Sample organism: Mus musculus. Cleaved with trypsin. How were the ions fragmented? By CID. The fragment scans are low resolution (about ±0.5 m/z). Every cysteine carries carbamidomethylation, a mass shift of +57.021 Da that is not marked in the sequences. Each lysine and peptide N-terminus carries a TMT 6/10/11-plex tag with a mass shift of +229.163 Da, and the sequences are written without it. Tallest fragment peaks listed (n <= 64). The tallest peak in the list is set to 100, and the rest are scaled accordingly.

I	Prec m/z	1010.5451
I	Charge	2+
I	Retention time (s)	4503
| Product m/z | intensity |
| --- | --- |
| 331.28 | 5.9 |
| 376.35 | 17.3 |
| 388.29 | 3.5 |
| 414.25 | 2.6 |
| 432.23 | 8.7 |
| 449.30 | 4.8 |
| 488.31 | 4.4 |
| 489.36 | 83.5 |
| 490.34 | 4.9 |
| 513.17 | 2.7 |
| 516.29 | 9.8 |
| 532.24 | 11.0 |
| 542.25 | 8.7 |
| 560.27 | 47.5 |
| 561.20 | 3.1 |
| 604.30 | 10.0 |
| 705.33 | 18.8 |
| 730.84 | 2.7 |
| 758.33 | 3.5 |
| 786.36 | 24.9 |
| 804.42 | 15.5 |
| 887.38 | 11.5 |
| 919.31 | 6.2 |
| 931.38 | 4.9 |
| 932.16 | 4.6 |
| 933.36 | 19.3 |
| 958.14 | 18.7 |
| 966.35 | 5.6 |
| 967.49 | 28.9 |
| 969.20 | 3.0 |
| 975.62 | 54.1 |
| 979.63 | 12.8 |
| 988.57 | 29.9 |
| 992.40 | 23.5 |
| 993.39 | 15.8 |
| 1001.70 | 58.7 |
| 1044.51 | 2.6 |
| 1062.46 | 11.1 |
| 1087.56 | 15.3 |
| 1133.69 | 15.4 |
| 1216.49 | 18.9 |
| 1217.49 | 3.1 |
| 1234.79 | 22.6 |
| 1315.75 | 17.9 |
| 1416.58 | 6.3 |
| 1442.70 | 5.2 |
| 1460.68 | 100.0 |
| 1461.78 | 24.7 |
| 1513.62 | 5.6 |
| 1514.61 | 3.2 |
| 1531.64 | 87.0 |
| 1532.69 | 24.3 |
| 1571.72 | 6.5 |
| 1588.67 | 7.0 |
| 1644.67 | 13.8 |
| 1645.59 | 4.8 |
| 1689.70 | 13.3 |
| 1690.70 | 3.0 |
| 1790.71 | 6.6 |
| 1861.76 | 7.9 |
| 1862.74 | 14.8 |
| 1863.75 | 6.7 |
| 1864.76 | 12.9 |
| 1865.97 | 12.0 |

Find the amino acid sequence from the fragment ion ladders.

The precursor ion at m/z 1010.5451 carries charge 2+, so its neutral mass is 2019.076 Da.

y series | from C-terminus | start H2O + H+ (19.018):
y1 376.35: +357.33 = K(+229.16)
y2 489.36: +113.01 = L/I
y3 604.30: +114.94 = D
y4 705.33: +101.03 = T
y5 804.42: +99.09 = V
y6 933.36: +128.94 = E
y7 1062.46: +129.10 = E
y8 1133.69: +71.23 = A
y9 1234.79: +101.10 = T
y11 1460.68: +225.89 = a gap (could be E + P, or L/I + L/I, in either order)
y12 1588.67: +127.99 = Q
y13 1689.70: +101.03 = T
Final y -> MH+: 330.38 = T with the terminal +229.16

b series read N-terminus first; origin at a proton (1.007):
b1 331.28: +330.27 = T with the terminal +229.16
b2 432.23: +100.95 = T
b3 560.27: +128.04 = Q
b5 786.36: +226.09 = a gap (could be E + P, or L/I + L/I, in either order)
b6 887.38: +101.02 = T
b8 1087.56: +200.18 = a gap (could be A + E, or L/I + S, or T + V, in either order)
b9 1216.49: +128.93 = E
b10 1315.75: +99.26 = V
b11 1416.58: +100.83 = T
b12 1531.64: +115.06 = D
b13 1644.67: +113.03 = L/I
What is left from the last b ion to MH+ less water: 357.40 = K(+229.16)

What the steps support is TTQ{226.09}TAEEVTDLK; they leave the rest open. L = Leu or Ile.

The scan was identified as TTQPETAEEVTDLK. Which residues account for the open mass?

- PE: calculated 226.095, observed 226.09
Whole peptide: calculated 2019.078 Da, measured 2019.076.

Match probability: 99%
Peak identities: b1 (331.28), y1 (376.35), b2-H2O (414.25), b2 (432.23), y2 (489.36), y2 iso1 (490.34), a3 (532.24), b3-H2O (542.25), b3 (560.27), b3 iso1 (561.20), y3 (604.30), y4 (705.33), y11^2+ (730.84), a5 (758.33), b5 (786.36), y5 (804.42), b6 (887.38), y6 (933.36), prec-H2O^2+ (1001.70), y7-H2O (1044.51), y7 (1062.46), b8 (1087.56), y8 (1133.69), b9 (1216.49), y9 (1234.79), b10 (1315.75), b11 (1416.58), y11-H2O (1442.70), y11 (1460.68), y11 iso1 (1461.78), b12-H2O (1513.62), b12 (1531.64), b12 iso1 (1532.69), y12-NH3 (1571.72), y12 (1588.67), b13 (1644.67), b13 iso1 (1645.59), y13 (1689.70), y13 iso1 (1690.70)